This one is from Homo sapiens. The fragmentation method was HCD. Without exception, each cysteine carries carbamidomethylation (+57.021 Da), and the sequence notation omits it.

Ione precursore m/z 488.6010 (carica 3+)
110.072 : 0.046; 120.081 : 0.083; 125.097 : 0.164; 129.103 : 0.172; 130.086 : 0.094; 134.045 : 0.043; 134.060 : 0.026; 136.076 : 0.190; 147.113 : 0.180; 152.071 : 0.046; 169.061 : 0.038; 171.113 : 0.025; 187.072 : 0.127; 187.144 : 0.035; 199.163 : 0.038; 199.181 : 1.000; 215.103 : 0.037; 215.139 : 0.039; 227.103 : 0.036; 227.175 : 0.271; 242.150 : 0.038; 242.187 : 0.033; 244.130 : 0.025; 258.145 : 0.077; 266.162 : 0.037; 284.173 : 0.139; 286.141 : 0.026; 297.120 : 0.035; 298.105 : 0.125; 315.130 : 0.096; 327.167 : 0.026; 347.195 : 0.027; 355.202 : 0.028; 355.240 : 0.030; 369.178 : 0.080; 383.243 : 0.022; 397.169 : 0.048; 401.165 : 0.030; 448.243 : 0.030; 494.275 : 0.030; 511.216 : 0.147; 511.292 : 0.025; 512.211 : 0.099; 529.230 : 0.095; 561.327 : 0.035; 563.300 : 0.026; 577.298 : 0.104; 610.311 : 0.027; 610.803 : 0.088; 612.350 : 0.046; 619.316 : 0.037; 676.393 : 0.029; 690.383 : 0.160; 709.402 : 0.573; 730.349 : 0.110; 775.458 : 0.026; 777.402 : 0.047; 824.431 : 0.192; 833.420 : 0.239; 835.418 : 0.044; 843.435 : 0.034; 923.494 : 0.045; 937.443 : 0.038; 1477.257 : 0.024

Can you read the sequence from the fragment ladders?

Precursor record: m/z 488.6010 | charge 3+ | neutral mass 1462.781 Da.

y series, read from the C-terminus, beginning at water plus a proton (19.018):
y1 147.113: +128.095 = K
y2 284.173: +137.060 = H
y3 383.243: +99.070 = V
y4 511.292: +128.049 = Q
y5 612.350: +101.058 = T
y6 709.402: +97.052 = P
y7 824.431: +115.029 = D
y8 923.494: +99.063 = V
Intact peptide (MH+) less the final y ion: 540.29 = a gap (residues unknown)

b series (read from the N-terminus; start 1.007, a proton):
b2 227.175: +226.168 = a gap consistent with L/I + L/I
b3 355.240: +128.065 = Q

The complement of y 923.494 lies 186.06 from b 355.240: a mass that would fit W, or A + D, or E + G

So far the sequence reads <gap 226.168>Q<gap 186.06>VDPTQVHK, with masses in place of the unread parts.

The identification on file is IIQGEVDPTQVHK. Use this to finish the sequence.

Gap 226.168 -> II (226.168)
Gap 186.06 -> GE (186.064)
Peptide mass: 1462.778 Da (calculated).

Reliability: confident
Peak labels: Imm-H (110.072) | y1-H2O (129.103) | y1-NH3 (130.086) | y1 (147.113) | int(GE-H2O) (169.061) | int(GE) (187.072) | a2 (199.181) | int(VD) (215.103) | b2 (227.175) | int(IQ) (242.150) | y2-H2O (266.162) | y2 (284.173) | int(GEV) (286.141) | int(QGE-H2O) (297.120) | int(QGE) (315.130) | int(PTQ) (327.167) | y6++ (355.202) | b3 (355.240) | y3 (383.243) | int(GEVD) (401.165) | y4-NH3 (494.275) | y4 (511.292) | int(PTQVH) (563.300) | y11-H2O++ (610.311) | y11-NH3++ (610.803) | y5 (612.350) | y11++ (619.316) | y6 (709.402) | y7 (824.431) | b8-NH3 (835.418) | y8 (923.494)